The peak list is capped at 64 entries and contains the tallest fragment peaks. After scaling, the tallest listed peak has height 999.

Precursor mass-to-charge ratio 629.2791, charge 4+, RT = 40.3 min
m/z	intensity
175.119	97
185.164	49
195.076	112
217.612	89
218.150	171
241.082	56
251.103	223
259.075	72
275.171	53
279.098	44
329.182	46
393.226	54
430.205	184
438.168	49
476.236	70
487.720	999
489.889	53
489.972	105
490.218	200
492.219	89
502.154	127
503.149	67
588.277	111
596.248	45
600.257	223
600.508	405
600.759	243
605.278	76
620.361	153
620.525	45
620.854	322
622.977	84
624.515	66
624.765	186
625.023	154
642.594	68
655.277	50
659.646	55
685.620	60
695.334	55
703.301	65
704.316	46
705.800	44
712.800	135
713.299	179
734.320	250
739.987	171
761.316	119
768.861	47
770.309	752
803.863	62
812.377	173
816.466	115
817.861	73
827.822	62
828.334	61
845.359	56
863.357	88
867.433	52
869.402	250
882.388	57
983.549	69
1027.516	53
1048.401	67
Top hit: QM[Oxidation]EDEKNSFREQLEEEEEAK - near certain
Theoretical neutral mass: 2513.0864 Da
Precursor error: +0.4 ppm
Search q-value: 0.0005
Source protein: Myosin-9 (Myh9, Q8VDD5)
Organism: Mus musculus
Fragment matches: 218.150 y2 | 259.075 b2-NH3 | 329.182 y3-H2O | 476.236 y4 | 502.154 b4-H2O | 503.149 b4-NH3 | 605.278 y5 | 625.023 p-NH3^4 | 695.334 y11^2 | 705.800 b11^2 | 734.320 y6 | 761.316 b12-NH3^2 | 768.861 y12^2 | 803.863 y13-NH3^2 | 812.377 y13^2 | 817.861 b13-NH3^2 | 845.359 y7-H2O | 863.357 y7 | 869.402 y14^2 | 882.388 b14-NH3^2

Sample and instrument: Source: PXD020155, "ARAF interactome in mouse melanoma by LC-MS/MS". The analysed material came from Mus musculus. Recorded for this sample: strain: NRAS-mutated mouse melanoma cells; material: cultured melanoma cells; medium: HAM F-12 with 10% fetal bovine serum; extract: anti-ARAF immunoprecipitation, on-bead tryptic digest. Digested with trypsin. Precursors were fragmented using HCD; instrument: Q Exactive HF-X.